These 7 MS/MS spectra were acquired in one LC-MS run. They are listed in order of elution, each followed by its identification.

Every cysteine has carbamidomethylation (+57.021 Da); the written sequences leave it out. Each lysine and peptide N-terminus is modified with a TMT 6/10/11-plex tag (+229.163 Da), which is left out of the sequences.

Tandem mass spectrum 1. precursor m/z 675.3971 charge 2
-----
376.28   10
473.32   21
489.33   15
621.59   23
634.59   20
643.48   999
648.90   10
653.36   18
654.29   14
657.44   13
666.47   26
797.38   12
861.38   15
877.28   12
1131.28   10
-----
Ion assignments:
376.28 → y1
489.33 → b3
634.59 → y3-17
666.47 → precursor-18^2
Peptide candidates:
1) GTTPLM(ox)QK (0.90)
Formula: C53[13C]8H106N12[15N]2O17S | Precursor error: +0.5 ppm | Cleavages seen: 2 of 7 | Taxon: Homo sapiens | Measured neutral mass: 1348.780 Da

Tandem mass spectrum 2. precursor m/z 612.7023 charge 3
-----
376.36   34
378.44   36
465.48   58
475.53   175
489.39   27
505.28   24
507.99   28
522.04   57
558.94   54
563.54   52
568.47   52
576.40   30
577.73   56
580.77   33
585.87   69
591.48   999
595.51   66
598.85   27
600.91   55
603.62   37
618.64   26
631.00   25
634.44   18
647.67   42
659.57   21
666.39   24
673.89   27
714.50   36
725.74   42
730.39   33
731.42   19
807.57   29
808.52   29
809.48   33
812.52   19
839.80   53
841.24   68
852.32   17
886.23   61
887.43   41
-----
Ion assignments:
376.36 → y1
505.28 → y2
576.40 → y3
Peptide candidates:
1) DKVQLM(ox)AAEK (0.90)
Formula: C72[13C]12H145N16[15N]3O23S | Precursor error: +3.0 ppm | Cleavages seen: 3 of 9 | Taxon: Homo sapiens | Measured neutral mass: 1835.085 Da

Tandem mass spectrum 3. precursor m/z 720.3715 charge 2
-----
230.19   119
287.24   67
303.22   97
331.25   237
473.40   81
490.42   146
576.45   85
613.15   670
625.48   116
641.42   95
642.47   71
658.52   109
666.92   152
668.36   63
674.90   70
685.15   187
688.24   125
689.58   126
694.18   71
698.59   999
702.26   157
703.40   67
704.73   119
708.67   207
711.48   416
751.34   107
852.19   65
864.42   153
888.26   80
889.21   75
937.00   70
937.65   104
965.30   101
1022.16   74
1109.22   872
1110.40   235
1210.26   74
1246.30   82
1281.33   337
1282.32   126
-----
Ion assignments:
576.45 → y5
689.58 → y6
852.19 → y7
1109.22 → y9
331.25 → b1
751.34 → b4
864.42 → b5
965.30 → b6
303.22 → a1
711.48 → precursor-18^2
1110.40 → y9 13C
Peptide candidates:
1) TPCYITGWGR (0.99)
Formula: C62[13C]4H99N16[15N]O17S | Precursor error: +3.8 ppm | Cleavages seen: 5 of 9 | Measured neutral mass: 1438.728 Da

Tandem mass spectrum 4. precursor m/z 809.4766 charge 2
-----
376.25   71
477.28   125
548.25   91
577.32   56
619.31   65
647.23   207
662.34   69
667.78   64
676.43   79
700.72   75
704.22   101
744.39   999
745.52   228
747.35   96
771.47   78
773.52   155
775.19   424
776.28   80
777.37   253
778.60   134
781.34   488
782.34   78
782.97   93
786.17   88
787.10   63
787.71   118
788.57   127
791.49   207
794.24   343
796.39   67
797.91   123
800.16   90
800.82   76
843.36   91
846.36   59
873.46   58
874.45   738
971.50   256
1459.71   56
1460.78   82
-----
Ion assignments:
376.25 → y1
477.28 → y2
744.39 → y5
843.36 → y6
548.25 → b3
704.22 → b5
775.19 → b6
874.45 → b7
619.31 → a4
676.43 → a5
747.35 → a6
846.36 → a7
647.23 → b4 or y4
971.50 → y8 or b8
800.16 → precursor-18^2
745.52 → y5 13C
776.28 → b6 13C
Peptide candidates:
1) ACSVGAVPGITK (0.99)
Formula: C65[13C]8H126N16[15N]2O20S | Precursor error: +3.8 ppm | Cleavages seen: 6 of 11 | Taxon: Homo sapiens | Measured neutral mass: 1616.939 Da

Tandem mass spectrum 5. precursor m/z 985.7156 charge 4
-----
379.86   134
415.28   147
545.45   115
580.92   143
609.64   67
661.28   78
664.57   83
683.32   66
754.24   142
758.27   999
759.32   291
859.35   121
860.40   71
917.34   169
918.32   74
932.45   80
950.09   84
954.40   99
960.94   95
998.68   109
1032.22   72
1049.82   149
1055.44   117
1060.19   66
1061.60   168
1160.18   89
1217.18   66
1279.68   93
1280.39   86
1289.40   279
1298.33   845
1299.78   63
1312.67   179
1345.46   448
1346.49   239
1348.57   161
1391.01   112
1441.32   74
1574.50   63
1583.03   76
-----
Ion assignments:
661.28 → y5
758.27 → y6
379.86 → y6^2
859.35 → y7
1060.19 → y9
1298.33 → y25^2
1391.01 → y27^2
415.28 → b2
683.32 → b5
754.24 → b6
917.34 → b7
1032.22 → b8
545.45 → b9^2
580.92 → b10^2
1345.46 → b12
1312.67 → b25^2
1348.57 → b26^2
1289.40 → y25-18^2 or y25-17^2
759.32 → y6 13C
860.40 → y7 13C
918.32 → b7 13C
1346.49 → b12 13C
Peptide candidates:
1) GQPGNAYDGAGQPSAAYLSM(ox)SQGAVANANSTPPPYER (0.90)
Formula: C165[13C]4H256N47[15N]O59S | Precursor error: +0.0 ppm | Cleavages seen: 14 of 36 | Taxon: Homo sapiens | Measured neutral mass: 3938.833 Da

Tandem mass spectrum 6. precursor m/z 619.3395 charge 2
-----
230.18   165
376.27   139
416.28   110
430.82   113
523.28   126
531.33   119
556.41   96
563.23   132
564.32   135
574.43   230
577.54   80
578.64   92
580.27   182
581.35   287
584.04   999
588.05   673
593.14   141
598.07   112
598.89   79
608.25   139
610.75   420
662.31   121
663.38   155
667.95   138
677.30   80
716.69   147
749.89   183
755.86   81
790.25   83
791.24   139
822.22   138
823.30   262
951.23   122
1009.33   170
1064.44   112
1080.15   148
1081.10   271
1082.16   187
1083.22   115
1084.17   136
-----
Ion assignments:
822.22 → y6
416.28 → b1
563.23 → b2
662.31 → b3
790.25 → b4
610.75 → precursor-18^2
Peptide candidates:
1) WFVQCLR (0.90)
Formula: C55[13C]4H89N14[15N]O12S | Precursor error: +0.3 ppm | Cleavages seen: 4 of 6 | Taxon: Homo sapiens | Measured neutral mass: 1236.664 Da

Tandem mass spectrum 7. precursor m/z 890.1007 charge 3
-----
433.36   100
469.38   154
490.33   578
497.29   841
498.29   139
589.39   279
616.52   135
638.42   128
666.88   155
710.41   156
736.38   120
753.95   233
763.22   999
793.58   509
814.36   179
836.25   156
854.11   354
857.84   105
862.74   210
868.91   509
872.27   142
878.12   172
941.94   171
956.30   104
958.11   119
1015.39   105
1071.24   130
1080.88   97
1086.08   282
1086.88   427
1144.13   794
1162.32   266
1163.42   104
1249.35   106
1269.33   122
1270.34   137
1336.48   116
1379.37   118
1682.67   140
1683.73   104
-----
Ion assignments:
433.36 → y2
490.33 → y3
589.39 → y4
736.38 → y5
793.58 → y6
956.30 → y7
638.42 → y10^2
666.88 → y11^2
710.41 → y12^2
753.95 → y13^2
1086.88 → y20^2
497.29 → b3
814.36 → b6
1015.39 → b9
1336.48 → b12
616.52 → b11-18^2
958.11 → b18-18^2
1080.88 → b20-18^2
469.38 → a3
498.29 → b3 13C
Peptide candidates:
1) GPIPGYGSGFSSGGM(ox)DYGM(ox)VGGK (0.99)
Formula: C111[13C]8H180N26[15N]2O37S2 | Precursor error: +3.3 ppm | Cleavages seen: 13 of 22 | Taxon: Homo sapiens | Measured neutral mass: 2667.280 Da

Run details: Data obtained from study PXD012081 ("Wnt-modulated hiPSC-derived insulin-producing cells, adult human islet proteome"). organism=Homo sapiens. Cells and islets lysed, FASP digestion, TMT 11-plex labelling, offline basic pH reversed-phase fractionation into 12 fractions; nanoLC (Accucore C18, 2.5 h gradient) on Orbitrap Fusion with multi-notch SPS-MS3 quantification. Sample details: run type: fraction series; material: hiPSC-derived pancreatic endocrine cells and adult pancreatic islets (mixed in TMT pool); extract: basic pH reversed-phase peptide fraction. Digest: trypsin. The fragmentation method was CID, and the measurements were made on Orbitrap Fusion. Expect fragment mass errors of up to 0.5 m/z.